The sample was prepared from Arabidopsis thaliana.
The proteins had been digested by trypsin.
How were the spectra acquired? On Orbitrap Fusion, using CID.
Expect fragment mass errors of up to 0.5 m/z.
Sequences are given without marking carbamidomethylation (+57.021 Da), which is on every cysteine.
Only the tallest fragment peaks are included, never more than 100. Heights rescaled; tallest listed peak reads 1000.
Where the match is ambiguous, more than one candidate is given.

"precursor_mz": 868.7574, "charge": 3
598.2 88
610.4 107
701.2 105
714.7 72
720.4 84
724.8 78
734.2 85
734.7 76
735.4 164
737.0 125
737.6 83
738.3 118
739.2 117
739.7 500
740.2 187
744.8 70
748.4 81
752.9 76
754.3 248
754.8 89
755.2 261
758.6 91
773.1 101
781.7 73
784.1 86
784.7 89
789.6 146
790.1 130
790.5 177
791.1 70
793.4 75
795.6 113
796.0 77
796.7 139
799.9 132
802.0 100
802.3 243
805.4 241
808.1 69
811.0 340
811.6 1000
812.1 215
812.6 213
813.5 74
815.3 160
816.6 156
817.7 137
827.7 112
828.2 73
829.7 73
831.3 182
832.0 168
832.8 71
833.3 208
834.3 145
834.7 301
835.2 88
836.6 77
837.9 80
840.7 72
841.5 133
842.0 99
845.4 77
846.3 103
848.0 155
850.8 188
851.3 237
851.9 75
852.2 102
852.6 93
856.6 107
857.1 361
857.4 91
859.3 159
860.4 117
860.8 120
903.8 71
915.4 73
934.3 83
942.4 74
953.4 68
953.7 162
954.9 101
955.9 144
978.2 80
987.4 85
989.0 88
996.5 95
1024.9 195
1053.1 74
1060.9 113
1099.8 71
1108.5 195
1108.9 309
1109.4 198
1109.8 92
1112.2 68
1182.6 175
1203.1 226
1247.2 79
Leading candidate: ISSTPAAASEPSKAAAHSSDYAPYPK 90%
Theoretical neutral mass: 2603.2504 Da
Mass error: +0.0 ppm
Explained intensity: 10%
Bonds covered: 6 of 25
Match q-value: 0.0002
Precursor neutral mass: 2603.250 Da
What each peak is: 739.7 is y22^3, 1108.9 is y22^2, 953.7 is y18^2, 789.6 is b17^2, 738.3 is y6, 989.0 is y19^2, 845.4 is y16^2, 915.4 is b10